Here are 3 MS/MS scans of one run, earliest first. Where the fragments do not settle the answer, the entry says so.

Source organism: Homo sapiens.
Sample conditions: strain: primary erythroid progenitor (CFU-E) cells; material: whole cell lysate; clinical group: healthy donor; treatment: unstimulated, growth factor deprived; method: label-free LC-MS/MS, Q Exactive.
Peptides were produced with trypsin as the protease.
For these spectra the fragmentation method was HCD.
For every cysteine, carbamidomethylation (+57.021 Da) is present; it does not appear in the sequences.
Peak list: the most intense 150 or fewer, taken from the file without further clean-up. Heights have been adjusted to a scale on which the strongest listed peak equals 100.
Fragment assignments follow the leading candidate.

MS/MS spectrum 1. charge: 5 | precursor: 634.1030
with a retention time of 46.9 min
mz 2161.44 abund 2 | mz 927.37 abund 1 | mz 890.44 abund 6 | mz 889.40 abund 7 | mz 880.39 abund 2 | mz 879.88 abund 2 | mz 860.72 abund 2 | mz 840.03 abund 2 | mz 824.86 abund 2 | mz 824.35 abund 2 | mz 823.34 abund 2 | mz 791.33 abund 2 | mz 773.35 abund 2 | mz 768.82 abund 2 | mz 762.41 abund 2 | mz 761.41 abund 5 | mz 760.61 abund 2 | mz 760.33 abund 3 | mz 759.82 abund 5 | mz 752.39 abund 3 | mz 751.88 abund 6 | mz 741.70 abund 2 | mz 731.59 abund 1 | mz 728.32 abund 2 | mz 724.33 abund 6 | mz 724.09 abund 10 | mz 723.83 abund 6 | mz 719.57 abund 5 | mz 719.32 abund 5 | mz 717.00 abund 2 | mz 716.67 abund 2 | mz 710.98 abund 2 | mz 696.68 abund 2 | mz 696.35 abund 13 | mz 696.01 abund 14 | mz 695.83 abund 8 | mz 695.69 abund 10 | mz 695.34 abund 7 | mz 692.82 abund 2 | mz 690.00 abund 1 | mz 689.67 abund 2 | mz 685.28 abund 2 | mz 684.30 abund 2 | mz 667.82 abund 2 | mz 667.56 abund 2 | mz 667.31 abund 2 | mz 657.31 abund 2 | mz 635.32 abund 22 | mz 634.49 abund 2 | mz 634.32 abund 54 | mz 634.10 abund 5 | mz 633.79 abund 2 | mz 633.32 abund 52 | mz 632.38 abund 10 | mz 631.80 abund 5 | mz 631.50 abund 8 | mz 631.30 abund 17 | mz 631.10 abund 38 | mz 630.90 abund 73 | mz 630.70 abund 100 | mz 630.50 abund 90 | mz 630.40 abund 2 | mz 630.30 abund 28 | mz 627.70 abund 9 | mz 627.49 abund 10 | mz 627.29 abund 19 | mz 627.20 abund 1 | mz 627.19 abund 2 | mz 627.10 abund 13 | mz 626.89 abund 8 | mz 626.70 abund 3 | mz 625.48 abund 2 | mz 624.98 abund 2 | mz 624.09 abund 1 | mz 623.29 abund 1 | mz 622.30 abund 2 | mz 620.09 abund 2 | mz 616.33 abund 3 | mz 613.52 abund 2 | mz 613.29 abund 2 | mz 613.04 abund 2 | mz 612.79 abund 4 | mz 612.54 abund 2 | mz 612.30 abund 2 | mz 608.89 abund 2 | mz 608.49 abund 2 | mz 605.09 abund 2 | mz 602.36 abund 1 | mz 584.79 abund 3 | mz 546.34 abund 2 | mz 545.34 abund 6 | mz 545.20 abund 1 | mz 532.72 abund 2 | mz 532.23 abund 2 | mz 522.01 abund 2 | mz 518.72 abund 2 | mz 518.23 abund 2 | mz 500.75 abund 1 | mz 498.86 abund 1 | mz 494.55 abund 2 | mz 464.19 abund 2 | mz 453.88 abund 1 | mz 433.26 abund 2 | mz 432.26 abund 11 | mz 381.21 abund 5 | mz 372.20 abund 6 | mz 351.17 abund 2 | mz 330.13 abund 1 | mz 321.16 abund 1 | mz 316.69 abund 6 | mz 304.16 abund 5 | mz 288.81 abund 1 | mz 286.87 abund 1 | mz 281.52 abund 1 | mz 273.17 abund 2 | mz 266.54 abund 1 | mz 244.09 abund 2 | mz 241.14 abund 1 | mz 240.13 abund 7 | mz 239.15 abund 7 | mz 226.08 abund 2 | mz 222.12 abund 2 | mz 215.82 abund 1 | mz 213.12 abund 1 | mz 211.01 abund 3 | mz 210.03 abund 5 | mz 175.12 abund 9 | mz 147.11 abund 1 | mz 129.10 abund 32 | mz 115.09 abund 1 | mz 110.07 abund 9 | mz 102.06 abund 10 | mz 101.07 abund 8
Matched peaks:
101.07	a1
102.06	imm. E
110.07	imm. H
175.12	y1
239.15	b2-H2O
240.13	b2-NH3
241.14	b2-NH3 isotope
273.17	y4++
304.16	y2
316.69	y5++
372.20	y6-H2O++
381.21	y6++
432.26	y3
433.26	y3 isotope
464.19	b8-NH3++
500.75	y8-H2O++
532.23	b9-H2O++
532.72	b9-NH3++
545.34	y4
546.34	y4 isotope
622.30	y10-H2O++
624.98	y15+++
630.30	precursor-H2O^5
630.50	precursor-NH3^5
630.70	precursor-NH3^5 isotope
630.90	precursor-NH3^5 2nd isotope
631.10	precursor-NH3^5 3rd isotope
632.38	y5
684.30	b6-H2O
685.28	b6-NH3
695.34	y11++
695.69	y17+++
716.67	b18+++
717.00	b18+++ isotope
751.88	y12++
752.39	y12++ isotope
759.82	b13-NH3++
761.41	y6
762.41	y6 isotope
823.34	b14-H2O++
879.88	b15-H2O++
880.39	b15-H2O++ isotope
889.40	y22+++
890.44	y7
927.37	b8-NH3
Rank 1: QKENSDQNHPDNQQLKNEQEESIKER as its M+1 isotope, 70% or QKENSDQN[+0.9840]HPDNQQLKNEQEESIKER, 5%
Observed mass: 3165.479 Da (M+1 peak)

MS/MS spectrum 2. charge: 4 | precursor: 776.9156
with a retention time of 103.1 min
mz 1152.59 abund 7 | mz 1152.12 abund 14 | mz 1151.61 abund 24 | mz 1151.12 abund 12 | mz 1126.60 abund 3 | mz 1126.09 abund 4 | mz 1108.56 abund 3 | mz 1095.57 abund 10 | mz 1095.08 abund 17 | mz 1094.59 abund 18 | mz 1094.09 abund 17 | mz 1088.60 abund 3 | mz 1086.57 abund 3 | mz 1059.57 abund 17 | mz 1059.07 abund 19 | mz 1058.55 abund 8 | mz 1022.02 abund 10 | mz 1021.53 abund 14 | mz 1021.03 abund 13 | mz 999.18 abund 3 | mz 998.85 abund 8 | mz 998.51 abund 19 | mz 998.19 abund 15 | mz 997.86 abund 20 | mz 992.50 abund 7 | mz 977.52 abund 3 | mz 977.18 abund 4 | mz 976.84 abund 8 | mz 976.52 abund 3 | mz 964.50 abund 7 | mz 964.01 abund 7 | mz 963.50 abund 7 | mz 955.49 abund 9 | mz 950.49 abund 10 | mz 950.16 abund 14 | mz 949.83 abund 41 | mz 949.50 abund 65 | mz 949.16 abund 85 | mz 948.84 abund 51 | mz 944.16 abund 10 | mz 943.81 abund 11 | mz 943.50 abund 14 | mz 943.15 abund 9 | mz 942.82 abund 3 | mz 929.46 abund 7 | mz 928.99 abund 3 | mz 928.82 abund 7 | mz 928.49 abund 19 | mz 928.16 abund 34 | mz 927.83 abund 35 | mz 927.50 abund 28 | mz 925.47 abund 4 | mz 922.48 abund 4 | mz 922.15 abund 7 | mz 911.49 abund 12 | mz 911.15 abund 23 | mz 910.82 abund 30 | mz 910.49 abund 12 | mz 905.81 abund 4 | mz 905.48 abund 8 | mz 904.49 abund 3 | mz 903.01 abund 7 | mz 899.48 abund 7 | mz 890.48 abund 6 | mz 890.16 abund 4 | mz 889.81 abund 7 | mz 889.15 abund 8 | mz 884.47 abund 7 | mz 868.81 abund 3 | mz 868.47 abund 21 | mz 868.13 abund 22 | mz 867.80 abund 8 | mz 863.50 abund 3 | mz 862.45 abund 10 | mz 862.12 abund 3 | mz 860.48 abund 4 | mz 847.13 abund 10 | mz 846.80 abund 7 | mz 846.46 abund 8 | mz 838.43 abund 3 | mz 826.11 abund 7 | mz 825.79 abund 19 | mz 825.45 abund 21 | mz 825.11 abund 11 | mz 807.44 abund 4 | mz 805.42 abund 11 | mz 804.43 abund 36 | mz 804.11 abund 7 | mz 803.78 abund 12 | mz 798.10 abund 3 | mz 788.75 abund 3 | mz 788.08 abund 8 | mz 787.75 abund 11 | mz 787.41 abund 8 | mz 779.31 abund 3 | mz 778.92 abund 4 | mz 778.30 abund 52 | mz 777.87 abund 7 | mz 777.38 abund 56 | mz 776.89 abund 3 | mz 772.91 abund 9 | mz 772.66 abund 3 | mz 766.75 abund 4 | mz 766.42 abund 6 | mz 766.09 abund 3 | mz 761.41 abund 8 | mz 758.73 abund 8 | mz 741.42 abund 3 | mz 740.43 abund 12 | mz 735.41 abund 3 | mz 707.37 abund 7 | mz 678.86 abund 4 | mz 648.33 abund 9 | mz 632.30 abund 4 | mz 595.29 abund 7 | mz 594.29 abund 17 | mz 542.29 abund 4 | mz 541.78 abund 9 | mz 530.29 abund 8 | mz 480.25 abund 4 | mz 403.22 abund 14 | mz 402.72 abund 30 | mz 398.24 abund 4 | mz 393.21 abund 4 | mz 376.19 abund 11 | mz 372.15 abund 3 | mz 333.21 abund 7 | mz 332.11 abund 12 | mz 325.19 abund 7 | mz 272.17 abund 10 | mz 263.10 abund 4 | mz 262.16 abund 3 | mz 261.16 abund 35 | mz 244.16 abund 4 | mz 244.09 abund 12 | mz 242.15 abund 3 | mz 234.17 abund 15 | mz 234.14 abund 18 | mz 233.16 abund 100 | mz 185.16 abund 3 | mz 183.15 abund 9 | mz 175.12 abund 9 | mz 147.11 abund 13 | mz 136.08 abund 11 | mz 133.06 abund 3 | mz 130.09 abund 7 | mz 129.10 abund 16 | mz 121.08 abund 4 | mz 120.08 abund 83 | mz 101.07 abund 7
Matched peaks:
101.07	imm. Q
120.08	imm. F
121.08	imm. F isotope
129.10	y1-H2O
130.09	y1-NH3
147.11	y1
233.16	a2
234.14	y2
234.17	a2 isotope
242.15	int(QL)
244.09	int(DQ)
261.16	b2
262.16	b2 isotope
263.10	int(FD)
325.19	int(PQV)
333.21	y3
372.15	int(DQQ)
376.19	b3
402.72	y7++
403.22	y7++ isotope
480.25	y4
530.29	y5-CH4SO
594.29	y5
595.29	y5 isotope
632.30	b5
707.37	y6
740.43	y7-CH4SO
772.66	precursor-NH3++++
772.91	precursor-NH3++++ isotope
787.41	y22+++
787.75	y22+++ isotope
788.08	y22+++ 2nd isotope
804.43	y7
825.11	y23+++
867.80	y24+++
868.13	y24+++ isotope
868.47	y24+++ 2nd isotope
868.81	y24+++ 3rd isotope
910.49	y25+++
910.82	y25+++ isotope
911.15	y25+++ 2nd isotope
911.49	y25+++ 3rd isotope
925.47	y17++
929.46	b8
948.84	y26+++
949.16	y26+++ isotope
949.50	y26+++ 2nd isotope
949.83	y26+++ 3rd isotope
997.86	y27+++
998.19	y27+++ isotope
998.51	y27+++ 2nd isotope
998.85	y27+++ 3rd isotope
1058.55	b19++
1059.07	b19++ isotope
1059.57	b19++ 2nd isotope
1088.60	y20++
1094.09	b20++
1094.59	b20++ isotope
1095.08	b20++ 2nd isotope
1151.12	b21++
1151.61	b21++ isotope
1152.12	b21++ 2nd isotope
Rank 1: LFDQQLSPGLRPRPQVPGEANPINM[+15.9949]VSK, 99%
Bonds covered: 17 of 27 | Observed mass: 3103.633 Da

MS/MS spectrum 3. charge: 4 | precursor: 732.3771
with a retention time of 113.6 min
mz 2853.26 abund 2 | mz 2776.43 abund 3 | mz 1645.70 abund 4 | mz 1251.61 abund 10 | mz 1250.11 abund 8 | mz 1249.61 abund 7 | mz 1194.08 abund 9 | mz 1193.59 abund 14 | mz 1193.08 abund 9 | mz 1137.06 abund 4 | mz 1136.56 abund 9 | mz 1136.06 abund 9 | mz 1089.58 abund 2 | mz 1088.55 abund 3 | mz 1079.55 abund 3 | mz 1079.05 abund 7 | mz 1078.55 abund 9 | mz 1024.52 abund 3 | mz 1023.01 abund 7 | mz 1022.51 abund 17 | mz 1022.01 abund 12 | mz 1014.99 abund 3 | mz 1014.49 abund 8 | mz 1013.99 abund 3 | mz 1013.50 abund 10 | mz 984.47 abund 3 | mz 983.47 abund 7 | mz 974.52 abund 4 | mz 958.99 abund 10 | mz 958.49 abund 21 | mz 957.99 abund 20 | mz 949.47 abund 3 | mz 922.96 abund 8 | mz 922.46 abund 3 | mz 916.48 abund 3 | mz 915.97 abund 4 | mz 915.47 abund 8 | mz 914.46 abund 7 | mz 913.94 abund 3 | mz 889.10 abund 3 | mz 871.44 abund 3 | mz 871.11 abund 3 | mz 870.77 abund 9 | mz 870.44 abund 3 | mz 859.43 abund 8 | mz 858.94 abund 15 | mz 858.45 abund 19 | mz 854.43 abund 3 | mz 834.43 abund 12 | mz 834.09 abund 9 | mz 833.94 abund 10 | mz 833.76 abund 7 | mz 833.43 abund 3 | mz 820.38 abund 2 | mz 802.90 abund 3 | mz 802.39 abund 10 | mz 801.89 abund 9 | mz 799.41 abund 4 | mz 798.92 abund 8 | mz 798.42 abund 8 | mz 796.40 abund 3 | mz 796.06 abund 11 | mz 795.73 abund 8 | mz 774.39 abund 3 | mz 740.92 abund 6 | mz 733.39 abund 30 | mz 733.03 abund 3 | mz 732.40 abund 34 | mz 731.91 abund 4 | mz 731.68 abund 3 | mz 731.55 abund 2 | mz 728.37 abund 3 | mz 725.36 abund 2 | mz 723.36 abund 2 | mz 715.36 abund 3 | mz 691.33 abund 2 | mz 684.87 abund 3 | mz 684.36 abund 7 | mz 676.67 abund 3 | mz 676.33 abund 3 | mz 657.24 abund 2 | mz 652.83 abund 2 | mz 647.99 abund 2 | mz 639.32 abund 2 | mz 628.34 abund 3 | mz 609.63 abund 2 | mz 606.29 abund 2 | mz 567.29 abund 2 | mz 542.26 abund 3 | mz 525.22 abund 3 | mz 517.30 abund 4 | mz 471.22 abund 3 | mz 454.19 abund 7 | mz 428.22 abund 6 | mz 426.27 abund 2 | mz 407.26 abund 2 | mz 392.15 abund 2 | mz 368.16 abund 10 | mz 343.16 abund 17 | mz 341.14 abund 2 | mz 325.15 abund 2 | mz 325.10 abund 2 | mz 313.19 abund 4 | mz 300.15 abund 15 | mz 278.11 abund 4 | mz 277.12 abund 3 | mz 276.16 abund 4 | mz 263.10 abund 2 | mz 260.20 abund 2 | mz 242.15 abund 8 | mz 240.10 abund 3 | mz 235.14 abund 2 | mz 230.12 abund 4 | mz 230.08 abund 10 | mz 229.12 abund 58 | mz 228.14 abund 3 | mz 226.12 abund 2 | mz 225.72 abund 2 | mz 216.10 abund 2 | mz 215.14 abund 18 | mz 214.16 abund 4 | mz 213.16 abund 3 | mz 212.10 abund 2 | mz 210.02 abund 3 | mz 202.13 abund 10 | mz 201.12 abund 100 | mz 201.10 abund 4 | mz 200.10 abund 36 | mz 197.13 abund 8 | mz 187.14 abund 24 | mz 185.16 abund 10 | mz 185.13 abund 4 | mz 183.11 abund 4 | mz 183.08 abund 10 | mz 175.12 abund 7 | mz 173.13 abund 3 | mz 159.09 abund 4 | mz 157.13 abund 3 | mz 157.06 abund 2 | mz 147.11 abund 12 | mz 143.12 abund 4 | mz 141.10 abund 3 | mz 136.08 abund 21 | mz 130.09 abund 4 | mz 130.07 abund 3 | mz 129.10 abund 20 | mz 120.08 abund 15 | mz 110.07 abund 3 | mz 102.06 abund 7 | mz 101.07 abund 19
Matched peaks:
101.07	imm. Q
102.06	imm. E
129.10	y1-H2O
130.07	y2-NH3++
130.09	y1-NH3
147.11	y1
201.12	a2
202.13	a2 isotope
229.12	b2
230.12	b2 isotope
276.16	y2
300.15	b3
313.19	int(LAQ)
343.16	int(IND)
426.27	int(LAQI)
428.22	b4
471.22	int(QIND)
517.30	y4
628.34	y5-H2O
728.37	y12-H2O++
774.39	y6
795.73	y20+++
796.06	y20+++ isotope
796.40	y20+++ 2nd isotope
801.89	y13++
802.39	y13++ isotope
802.90	y13++ 2nd isotope
833.43	y21+++
833.76	y21+++ isotope
834.09	y21+++ 2nd isotope
834.43	y21+++ 3rd isotope
858.45	y14++
913.94	y15-NH3++
922.46	y15++
949.47	y16-NH3++
957.99	y16++
958.49	y16++ isotope
958.99	y16++ 2nd isotope
1013.50	y17-NH3++
1013.99	y17-NH3++ isotope
1022.01	y17++
1022.51	y17++ isotope
1023.01	y17++ 2nd isotope
1078.55	y18++
1079.05	y18++ isotope
1079.55	y18++ 2nd isotope
1136.06	y19++
1136.56	y19++ isotope
1137.06	y19++ 2nd isotope
1193.08	y20++
1249.61	y21++
1250.11	y21++ isotope
Rank 1: DLAQINDLQAQLEEANKEKQELQEK as its M+1 isotope, 90%
Bonds covered: 15 of 24 | Observed mass: 2925.479 Da (M+1 peak)